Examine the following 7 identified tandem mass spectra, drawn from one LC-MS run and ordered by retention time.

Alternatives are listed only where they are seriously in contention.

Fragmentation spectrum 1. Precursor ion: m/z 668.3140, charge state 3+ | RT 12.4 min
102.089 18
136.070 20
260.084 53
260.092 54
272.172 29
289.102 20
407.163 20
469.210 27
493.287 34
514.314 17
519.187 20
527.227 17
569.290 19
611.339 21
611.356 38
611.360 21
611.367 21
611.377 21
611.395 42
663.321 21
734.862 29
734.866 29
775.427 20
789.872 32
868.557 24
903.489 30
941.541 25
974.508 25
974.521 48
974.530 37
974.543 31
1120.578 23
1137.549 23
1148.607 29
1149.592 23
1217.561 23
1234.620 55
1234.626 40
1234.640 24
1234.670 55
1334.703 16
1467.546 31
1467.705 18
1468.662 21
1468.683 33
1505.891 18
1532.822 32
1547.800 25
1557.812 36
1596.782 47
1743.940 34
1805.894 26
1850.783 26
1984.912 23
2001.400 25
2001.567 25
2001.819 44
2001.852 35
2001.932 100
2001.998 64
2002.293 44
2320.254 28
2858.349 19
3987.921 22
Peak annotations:
260.084 → b3
272.172 → y2
407.163 → b4
514.314 → y4
569.290 → y9++
611.360 → y5
734.862 → y12++
789.872 → y13-H2O++
903.489 → y7
974.508 → y8
1120.578 → y9-NH3
1137.549 → y9
1217.561 → y10-NH3
1234.620 → y10
1468.683 → y12
1596.782 → y13
Peptide: SGDFQM[+15.9949]SPYAEYPKNPR (almost certain, 99%)
Molecular formula: C88H127N23O29S
Precursor mass error: +15.5 ppm
Explained intensity: 25%
Backbone bonds with an ion: 10 of 16

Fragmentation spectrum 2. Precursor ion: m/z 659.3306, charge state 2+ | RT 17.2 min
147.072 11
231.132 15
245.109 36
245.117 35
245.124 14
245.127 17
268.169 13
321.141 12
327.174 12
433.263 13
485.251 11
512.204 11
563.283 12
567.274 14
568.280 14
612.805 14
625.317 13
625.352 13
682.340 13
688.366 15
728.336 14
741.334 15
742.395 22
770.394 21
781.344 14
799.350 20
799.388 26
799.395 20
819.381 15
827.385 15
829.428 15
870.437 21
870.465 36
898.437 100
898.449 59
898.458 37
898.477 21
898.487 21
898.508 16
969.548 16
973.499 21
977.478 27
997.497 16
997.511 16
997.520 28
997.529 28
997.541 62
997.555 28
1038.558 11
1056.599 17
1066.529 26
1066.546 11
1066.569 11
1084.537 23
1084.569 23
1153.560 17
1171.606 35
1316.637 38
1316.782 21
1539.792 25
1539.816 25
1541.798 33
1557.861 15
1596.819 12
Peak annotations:
147.072 → y2
321.141 → y4
612.805 → b13-H2O++
625.317 → b6
728.336 → b7
781.344 → b8-H2O
799.350 → b8
870.437 → a9
898.437 → b9
997.497 → b10
1066.529 → b11-H2O
1084.537 → b11
1153.560 → b12-H2O
1171.606 → b12
Peptide: AGPWGRCAVVSSAG (almost certain, 99%)
Molecular formula: C56H88N18O17S
Precursor mass error: +13.0 ppm
Explained intensity: 24%
Backbone bonds with an ion: 7 of 13

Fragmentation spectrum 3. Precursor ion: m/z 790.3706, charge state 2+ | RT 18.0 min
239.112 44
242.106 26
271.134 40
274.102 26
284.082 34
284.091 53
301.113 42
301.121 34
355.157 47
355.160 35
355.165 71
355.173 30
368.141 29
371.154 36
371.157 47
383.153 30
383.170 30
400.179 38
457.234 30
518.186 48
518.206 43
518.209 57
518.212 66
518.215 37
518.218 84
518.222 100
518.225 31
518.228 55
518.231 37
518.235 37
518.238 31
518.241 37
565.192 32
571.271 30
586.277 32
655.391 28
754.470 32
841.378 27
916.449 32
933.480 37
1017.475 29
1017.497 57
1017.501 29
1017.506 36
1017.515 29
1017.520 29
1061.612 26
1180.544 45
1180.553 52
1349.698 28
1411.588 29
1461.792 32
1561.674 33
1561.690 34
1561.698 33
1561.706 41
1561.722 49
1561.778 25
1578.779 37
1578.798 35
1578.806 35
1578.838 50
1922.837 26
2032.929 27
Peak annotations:
284.091 → b3-NH3
301.113 → b3
383.153 → b4-NH3
400.179 → b4
457.234 → y4
586.277 → y5
916.449 → y8
1017.475 → y9
1180.544 → y10
Peptide: QGDVYTCQVEHTSL (highly likely, 90%)
Molecular formula: C66H102N18O25S
Precursor mass error: +17.9 ppm
Explained intensity: 13%
Backbone bonds with an ion: 6 of 13

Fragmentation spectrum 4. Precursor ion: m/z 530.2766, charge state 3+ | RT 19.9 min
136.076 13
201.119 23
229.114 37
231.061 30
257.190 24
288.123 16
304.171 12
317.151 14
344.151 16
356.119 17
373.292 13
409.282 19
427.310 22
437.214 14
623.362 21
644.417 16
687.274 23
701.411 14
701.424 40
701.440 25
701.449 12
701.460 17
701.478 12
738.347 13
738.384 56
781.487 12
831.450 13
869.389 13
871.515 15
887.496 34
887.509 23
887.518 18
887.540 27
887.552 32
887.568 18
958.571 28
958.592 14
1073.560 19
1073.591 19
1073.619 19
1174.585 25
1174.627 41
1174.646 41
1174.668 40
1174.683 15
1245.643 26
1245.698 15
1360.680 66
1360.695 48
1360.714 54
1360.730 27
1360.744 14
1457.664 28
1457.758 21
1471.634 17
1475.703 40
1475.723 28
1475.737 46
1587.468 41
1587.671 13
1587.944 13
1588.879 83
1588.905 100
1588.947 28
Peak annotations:
201.119 → a2
229.114 → b2
288.123 → internal DAT
304.171 → y2
344.151 → b3
644.417 → y5
701.424 → y6
738.347 → y13++
887.509 → y7
958.571 → y8
1073.560 → y9
1174.627 → y10
1245.643 → y11
1360.680 → y12
1457.664 → y13-H2O
1475.703 → y13
Peptide: LDDATDAWGIKVER (almost certain, 99%)
Molecular formula: C69H109N19O24
Precursor mass error: +11.7 ppm
Explained intensity: 26%
Backbone bonds with an ion: 10 of 13

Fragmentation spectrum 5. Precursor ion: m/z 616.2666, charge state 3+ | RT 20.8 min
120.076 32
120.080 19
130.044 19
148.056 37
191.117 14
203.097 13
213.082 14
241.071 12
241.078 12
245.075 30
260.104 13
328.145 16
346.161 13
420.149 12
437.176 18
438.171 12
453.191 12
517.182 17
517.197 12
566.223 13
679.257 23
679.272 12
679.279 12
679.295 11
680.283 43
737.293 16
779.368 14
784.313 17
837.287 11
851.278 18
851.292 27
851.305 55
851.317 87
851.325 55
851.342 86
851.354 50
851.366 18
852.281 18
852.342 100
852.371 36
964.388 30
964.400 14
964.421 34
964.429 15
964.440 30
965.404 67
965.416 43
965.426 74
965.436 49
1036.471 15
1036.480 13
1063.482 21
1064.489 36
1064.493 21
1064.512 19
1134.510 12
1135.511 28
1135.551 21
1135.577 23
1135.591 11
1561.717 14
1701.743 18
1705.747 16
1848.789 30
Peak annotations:
120.080 → imm F
148.056 → y1
679.272 → b5
784.313 → y7
851.317 → b7
964.400 → b8
1063.482 → b9
1064.493 → b9 M+1
1134.510 → b10
Peptide: YRDEDGDLVAFSSDEE (highly likely, 90%)
Molecular formula: C77H111N19O34
Precursor mass error: +12.9 ppm
Explained intensity: 14%
Backbone bonds with an ion: 6 of 15

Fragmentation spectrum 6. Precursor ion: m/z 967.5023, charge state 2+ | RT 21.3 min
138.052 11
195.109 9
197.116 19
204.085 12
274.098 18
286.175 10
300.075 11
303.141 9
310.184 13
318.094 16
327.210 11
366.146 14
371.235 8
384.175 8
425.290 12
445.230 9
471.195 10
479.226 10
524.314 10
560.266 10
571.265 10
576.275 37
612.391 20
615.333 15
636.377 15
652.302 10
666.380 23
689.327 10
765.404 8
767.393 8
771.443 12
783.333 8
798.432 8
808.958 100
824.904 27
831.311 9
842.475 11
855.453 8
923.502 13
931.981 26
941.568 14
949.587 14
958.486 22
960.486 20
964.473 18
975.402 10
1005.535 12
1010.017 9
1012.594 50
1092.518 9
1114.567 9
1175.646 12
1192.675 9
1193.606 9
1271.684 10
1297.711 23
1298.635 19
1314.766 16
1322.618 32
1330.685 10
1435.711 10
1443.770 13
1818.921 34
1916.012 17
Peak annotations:
286.175 → y3
300.075 → b3-H2O
318.094 → b3
612.391 → y6
666.380 → y12++
808.958 → y15++
824.904 → b15++
842.475 → y8
923.502 → y9-H2O
941.568 → y9
958.486 → parent-H2O++
975.402 → b9-H2O
1012.594 → y10
1092.518 → b10
1193.606 → b11
1314.766 → y12-NH3
1322.618 → b12
1435.711 → b13
1443.770 → y13-NH3
1818.921 → y17
Peptide: DSDVGEYRAVTELGRPVA (almost certain, 99%)
Molecular formula: C82H132N24O30
Precursor mass error: +18.6 ppm
Explained intensity: 45%
Backbone bonds with an ion: 10 of 17

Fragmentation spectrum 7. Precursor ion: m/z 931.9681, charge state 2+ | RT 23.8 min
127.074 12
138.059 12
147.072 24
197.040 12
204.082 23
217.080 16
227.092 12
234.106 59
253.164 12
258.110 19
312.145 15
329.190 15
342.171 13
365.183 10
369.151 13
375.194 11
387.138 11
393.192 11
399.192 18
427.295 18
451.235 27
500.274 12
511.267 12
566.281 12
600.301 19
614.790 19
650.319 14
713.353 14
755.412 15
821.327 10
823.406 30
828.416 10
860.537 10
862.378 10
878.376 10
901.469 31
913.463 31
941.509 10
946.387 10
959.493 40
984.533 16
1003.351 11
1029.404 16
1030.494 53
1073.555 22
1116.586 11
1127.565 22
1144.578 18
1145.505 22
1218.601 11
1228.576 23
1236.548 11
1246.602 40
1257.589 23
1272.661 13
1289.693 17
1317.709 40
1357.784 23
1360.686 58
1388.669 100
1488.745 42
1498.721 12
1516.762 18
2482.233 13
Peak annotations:
217.080 → a2
258.110 → internal AAD
329.190 → internal QIS
614.790 → b11-H2O++
650.319 → b12-H2O++
959.493 → b8
1030.494 → b9
1127.565 → b10-H2O
1145.505 → b10
1218.601 → a11
1228.576 → b11-H2O
1246.602 → b11
1360.686 → a13
1388.669 → b13
1488.745 → y14-NH3
1498.721 → b14-H2O
1516.762 → b14
Peptide: EDLRSWTAADTAAQISK (highly likely, 90%)
Molecular formula: C79H127N23O29
Precursor mass error: +2.5 ppm
Explained intensity: 40%
Backbone bonds with an ion: 6 of 16

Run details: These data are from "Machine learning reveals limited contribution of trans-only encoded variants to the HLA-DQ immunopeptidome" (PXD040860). Species sampled: Homo sapiens. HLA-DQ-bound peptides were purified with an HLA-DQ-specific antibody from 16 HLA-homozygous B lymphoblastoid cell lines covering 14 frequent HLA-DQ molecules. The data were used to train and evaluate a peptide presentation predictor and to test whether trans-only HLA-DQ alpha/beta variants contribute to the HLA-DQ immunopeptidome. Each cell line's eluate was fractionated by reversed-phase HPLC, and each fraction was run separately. Sample conditions: run type: fraction series; strain: IHW09075; material: HLA-homozygous B lymphoblastoid cells; medium: RPMI with 15% fetal bovine serum and sodium pyruvate; extract: HLA-DQ-bound peptides (SPVL3 antibody affinity eluate); fraction: RP-HPLC fraction 20. These peptides were analyzed without prior protease digestion. The instrument used was TripleTOF 5600.